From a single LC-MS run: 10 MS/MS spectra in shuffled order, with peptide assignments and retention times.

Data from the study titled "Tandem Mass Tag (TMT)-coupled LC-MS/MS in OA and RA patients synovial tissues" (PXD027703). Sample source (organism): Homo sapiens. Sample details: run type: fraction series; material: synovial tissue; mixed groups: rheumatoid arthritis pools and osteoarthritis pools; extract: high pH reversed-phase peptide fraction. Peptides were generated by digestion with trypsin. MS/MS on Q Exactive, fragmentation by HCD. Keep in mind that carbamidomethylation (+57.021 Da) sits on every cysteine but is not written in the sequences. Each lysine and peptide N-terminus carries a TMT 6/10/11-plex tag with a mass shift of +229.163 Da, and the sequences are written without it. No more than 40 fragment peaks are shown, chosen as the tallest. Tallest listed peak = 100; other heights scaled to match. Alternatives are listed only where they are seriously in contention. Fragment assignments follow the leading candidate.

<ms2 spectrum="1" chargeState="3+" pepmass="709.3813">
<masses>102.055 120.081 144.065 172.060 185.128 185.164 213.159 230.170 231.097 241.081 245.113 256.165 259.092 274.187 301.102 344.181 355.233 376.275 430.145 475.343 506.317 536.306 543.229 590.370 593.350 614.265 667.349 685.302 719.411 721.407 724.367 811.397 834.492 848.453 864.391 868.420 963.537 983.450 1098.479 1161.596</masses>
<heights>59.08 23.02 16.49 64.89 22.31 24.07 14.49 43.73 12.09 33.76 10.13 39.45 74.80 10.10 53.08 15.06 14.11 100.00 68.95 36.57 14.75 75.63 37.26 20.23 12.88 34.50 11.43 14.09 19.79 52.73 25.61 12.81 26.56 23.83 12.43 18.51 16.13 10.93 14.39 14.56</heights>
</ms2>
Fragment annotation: 102.06 is E immonium | 230.17 is cleaved tag | 376.28 is y1 | 475.34 is y2 | 506.32 is b2 | 590.37 is y3 | 593.35 is b3 | 719.41 is y4 | 721.41 is b4 | 834.49 is b5 | 848.45 is y5 | 963.54 is b6 | 1161.60 is b8-H2O
Peptide: YLSQLEESVEEDVK, secure
Retention time: 54.8 min

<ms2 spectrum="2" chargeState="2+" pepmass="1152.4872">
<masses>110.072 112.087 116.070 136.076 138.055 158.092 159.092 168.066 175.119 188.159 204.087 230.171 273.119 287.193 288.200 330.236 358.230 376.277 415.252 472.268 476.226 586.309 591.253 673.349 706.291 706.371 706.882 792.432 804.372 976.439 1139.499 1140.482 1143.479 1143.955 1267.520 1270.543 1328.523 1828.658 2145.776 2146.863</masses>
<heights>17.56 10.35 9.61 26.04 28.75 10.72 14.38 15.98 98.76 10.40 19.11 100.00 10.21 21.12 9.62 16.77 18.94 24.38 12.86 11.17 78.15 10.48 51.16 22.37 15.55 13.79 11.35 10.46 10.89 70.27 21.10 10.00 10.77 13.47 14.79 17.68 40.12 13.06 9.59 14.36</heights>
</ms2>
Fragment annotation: 112.09 is R-NH3 immonium | 136.08 is Y immonium | 158.09 is y1-NH3 | 159.09 is W immonium | 175.12 is y1 | 230.17 is cleaved tag | 273.12 is y2-NH3 | 287.19 is b1 | 330.24 is a2 | 358.23 is b2 | 415.25 is b3 | 472.27 is b4 | 476.23 is y3 | 591.25 is y4 | 673.35 is b7 | 976.44 is b10 | 1139.50 is b11 | 1143.48 is precursor-H2O^2 | 1143.96 is precursor-NH3^2 | 1270.54 is b12 | 1328.52 is y10
Peptide: GAGGGGSMGDYMAQEDDWDR, secure
Retention time: 36.3 min

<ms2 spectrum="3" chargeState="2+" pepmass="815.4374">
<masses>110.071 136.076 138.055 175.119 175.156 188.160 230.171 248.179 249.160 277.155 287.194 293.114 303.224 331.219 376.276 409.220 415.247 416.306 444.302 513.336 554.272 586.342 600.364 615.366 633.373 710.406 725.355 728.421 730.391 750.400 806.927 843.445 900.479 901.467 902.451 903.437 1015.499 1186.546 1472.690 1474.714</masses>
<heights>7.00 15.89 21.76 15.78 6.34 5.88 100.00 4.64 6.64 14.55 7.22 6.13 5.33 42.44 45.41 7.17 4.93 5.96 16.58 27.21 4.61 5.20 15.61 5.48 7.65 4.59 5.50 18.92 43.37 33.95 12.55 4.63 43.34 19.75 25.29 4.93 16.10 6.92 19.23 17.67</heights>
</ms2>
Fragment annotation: 110.07 is H immonium | 230.17 is cleaved tag | 303.22 is a1 | 331.22 is b1 | 376.28 is y1 | 416.31 is a2 | 444.30 is b2 | 513.34 is y2 | 600.36 is y3 | 615.37 is b4 | 710.41 is y4-H2O | 728.42 is y4 | 730.39 is b5 | 806.93 is precursor-NH3^2 | 843.45 is y5 | 900.48 is y6 | 902.45 is b7 | 1015.50 is y7 | 1186.55 is y9
Peptide: TIGNN[Deamidated]GDQSHK, secure
Retention time: 15.0 min

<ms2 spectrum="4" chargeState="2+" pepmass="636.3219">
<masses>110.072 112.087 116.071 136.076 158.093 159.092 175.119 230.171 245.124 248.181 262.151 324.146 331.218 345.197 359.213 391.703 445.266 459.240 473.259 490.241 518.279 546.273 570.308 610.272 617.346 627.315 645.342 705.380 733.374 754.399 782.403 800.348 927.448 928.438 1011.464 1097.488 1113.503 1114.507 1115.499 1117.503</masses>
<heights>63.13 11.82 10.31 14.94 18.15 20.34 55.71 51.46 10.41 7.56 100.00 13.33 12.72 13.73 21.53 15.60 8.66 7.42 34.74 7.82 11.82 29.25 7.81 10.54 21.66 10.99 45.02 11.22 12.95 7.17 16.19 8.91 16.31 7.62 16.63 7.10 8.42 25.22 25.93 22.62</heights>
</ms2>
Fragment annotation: 110.07 is H immonium | 112.09 is R-NH3 immonium | 158.09 is y1-NH3 | 159.09 is W immonium | 175.12 is y1 | 230.17 is cleaved tag | 324.15 is int. HW | 345.20 is b1 | 391.70 is b5^2 | 459.24 is b2 | 490.24 is y3 | 518.28 is a3 | 546.27 is b3 | 610.27 is y4-NH3 | 617.35 is a4 | 627.32 is precursor-H2O^2 | 645.34 is b4 | 782.40 is b5 | 927.45 is y7
Peptide: DNSVHWER, secure
Retention time: 18.5 min

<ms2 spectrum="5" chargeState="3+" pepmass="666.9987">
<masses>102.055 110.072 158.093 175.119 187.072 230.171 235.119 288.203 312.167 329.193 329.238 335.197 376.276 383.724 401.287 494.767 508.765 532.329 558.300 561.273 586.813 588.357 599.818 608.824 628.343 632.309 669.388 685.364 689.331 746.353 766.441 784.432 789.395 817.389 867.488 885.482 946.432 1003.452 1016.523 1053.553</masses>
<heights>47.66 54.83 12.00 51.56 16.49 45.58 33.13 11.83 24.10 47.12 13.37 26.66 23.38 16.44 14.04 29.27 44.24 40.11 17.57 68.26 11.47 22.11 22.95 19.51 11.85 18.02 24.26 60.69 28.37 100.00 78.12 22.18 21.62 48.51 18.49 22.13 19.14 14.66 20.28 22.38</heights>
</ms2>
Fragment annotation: 102.06 is E immonium | 110.07 is H immonium | 158.09 is y1-NH3 | 175.12 is y1 | 187.07 is int. DA | 230.17 is cleaved tag | 235.12 is int. PH | 288.20 is y2 | 335.20 is y5^2 | 383.72 is y6^2 | 401.29 is y3 | 532.33 is y4 | 561.27 is b3 | 632.31 is b4 | 669.39 is y5 | 689.33 is b5 | 746.35 is b6 | 766.44 is y6 | 789.40 is a7 | 817.39 is b7 | 867.49 is y7 | 946.43 is b8 | 1003.45 is b9 | 1053.55 is y9
Peptide: SEDAGGAEGETPHMLLR, secure
Retention time: 27.0 min

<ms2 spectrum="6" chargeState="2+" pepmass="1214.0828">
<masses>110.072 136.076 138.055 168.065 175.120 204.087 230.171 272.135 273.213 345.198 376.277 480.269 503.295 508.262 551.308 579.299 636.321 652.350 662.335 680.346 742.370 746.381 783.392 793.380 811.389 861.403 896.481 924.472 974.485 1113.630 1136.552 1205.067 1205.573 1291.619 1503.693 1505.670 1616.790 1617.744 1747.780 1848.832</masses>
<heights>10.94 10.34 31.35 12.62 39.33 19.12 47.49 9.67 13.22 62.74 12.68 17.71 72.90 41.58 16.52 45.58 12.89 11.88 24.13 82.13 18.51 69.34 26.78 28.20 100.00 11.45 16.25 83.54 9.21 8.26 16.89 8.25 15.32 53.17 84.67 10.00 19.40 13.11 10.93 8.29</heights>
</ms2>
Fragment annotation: 136.08 is Y immonium | 175.12 is y1 | 230.17 is cleaved tag | 272.14 is y2-NH3 | 345.20 is b1 | 480.27 is a2 | 503.30 is y4 | 508.26 is b2 | 551.31 is a3 | 579.30 is b3 | 652.35 is a4 | 662.34 is b4-H2O | 680.35 is b4 | 746.38 is y6 | 783.39 is a5 | 793.38 is b5-H2O | 811.39 is b5 | 861.40 is y7 | 896.48 is a6 | 924.47 is b6 | 974.49 is y8 | 1136.55 is b8 | 1205.57 is precursor-NH3^2 | 1291.62 is y11 | 1503.69 is y13 | 1616.79 is y14
Peptide: DYATMLPDSTEIDQDTINR, secure
Retention time: 41.3 min

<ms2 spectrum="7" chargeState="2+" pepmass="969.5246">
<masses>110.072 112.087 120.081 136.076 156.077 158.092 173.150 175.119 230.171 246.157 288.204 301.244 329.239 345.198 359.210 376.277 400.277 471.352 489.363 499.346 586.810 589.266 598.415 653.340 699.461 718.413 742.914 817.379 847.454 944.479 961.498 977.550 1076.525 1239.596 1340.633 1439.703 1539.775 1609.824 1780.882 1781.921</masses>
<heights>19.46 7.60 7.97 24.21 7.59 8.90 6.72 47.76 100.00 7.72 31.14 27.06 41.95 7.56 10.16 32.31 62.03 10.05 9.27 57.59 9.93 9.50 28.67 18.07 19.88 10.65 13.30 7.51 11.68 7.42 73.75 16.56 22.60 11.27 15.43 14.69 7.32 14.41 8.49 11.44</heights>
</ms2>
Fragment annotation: 112.09 is R-NH3 immonium | 136.08 is Y immonium | 158.09 is y1-NH3 | 175.12 is y1 | 230.17 is cleaved tag | 288.20 is y2 | 301.24 is a1 | 329.24 is b1 | 400.28 is b2 | 471.35 is a3 | 499.35 is b3 | 598.42 is b4 | 699.46 is b5 | 718.41 is y6 | 847.45 is y7 | 944.48 is y8-NH3 | 961.50 is y8 | 977.55 is b7 | 1076.53 is y9 | 1239.60 is y10 | 1340.63 is y11 | 1439.70 is y12 | 1609.82 is y14
Peptide: VAVVTYN[Deamidated]NEVTTEIR, secure
Retention time: 37.8 min

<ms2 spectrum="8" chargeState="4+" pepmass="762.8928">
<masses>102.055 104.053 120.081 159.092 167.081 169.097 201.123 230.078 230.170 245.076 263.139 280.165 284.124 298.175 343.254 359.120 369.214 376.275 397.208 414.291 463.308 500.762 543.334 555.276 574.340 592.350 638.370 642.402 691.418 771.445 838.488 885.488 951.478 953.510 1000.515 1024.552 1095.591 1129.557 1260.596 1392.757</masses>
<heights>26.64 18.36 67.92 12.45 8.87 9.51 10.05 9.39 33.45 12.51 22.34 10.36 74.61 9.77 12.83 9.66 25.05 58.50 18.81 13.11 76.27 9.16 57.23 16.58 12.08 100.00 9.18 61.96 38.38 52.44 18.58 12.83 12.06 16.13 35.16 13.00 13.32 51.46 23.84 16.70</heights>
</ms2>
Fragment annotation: 102.06 is E immonium | 104.05 is M immonium | 120.08 is F immonium | 169.10 is int. PA | 201.12 is int. SL | 230.08 is int. ND | 230.17 is cleaved tag | 245.08 is int. DE | 280.17 is int. LPS-H2O | 284.12 is int. PAD | 298.18 is int. LPS | 343.25 is b1 | 359.12 is int. END | 369.21 is int. PSLA | 376.28 is y1 | 397.21 is int. PADL | 414.29 is b2 | 463.31 is y2 | 543.33 is b3 | 555.28 is int. PSLAAD | 574.34 is y3-H2O | 592.35 is y3 | 642.40 is b4 | 691.42 is y4 | 771.45 is b5 | 838.49 is y5 | 885.49 is b6 | 953.51 is y6 | 1000.52 is b7 | 1024.55 is y7 | 1095.59 is y8 | 1129.56 is b8 | 1260.60 is b9 | 1392.76 is y11
Peptide: IAEVENDEMPADLPSLAADFVESK, secure
Retention time: 55.7 min

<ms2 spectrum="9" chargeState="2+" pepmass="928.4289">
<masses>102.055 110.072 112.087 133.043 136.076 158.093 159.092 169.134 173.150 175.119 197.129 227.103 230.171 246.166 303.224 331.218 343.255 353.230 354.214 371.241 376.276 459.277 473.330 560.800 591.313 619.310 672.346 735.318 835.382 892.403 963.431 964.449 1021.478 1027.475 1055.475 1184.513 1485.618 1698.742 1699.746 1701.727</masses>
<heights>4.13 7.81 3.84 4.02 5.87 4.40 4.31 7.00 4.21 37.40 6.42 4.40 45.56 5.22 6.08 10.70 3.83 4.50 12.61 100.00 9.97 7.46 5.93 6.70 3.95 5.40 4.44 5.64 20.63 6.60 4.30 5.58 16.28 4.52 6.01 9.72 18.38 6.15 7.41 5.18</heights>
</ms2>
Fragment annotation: 102.06 is E immonium | 112.09 is R-NH3 immonium | 133.04 is C(cam) immonium | 136.08 is Y immonium | 158.09 is y1-NH3 | 159.09 is W immonium | 169.13 is int. PV-CO | 175.12 is y1 | 197.13 is int. PV | 230.17 is cleaved tag | 303.22 is a1 | 331.22 is b1 | 353.23 is y3-H2O | 354.21 is y3-NH3 | 371.24 is y3 | 459.28 is b2 | 591.31 is a3 | 619.31 is b3 | 672.35 is y5 | 835.38 is b5 | 892.40 is b6 | 964.45 is y7 | 1021.48 is y8 | 1027.48 is a7 | 1055.48 is b7 | 1184.51 is b8 | 1485.62 is b10
Peptide: TQCTDGYEWDPVR, secure
Retention time: 34.8 min

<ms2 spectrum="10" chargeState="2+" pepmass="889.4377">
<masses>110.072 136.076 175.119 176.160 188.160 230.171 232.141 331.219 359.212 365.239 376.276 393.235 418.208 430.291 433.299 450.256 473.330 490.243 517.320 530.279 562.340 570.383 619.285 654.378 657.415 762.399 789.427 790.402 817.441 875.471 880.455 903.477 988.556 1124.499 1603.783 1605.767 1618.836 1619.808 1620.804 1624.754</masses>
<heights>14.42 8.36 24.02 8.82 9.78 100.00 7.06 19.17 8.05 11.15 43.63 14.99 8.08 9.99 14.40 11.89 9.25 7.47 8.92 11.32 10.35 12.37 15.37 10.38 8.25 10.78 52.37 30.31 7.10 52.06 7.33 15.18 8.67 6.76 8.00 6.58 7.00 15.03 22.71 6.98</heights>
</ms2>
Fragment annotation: 110.07 is H immonium | 136.08 is Y immonium | 175.12 is y1 | 230.17 is cleaved tag | 331.22 is b1 | 430.29 is b2 | 490.24 is y3 | 517.32 is b3 | 619.29 is y4 | 654.38 is b4 | 817.44 is b5 | 1124.50 is y9
Peptide: TVSHYAVGDEWER, secure
Retention time: 27.4 min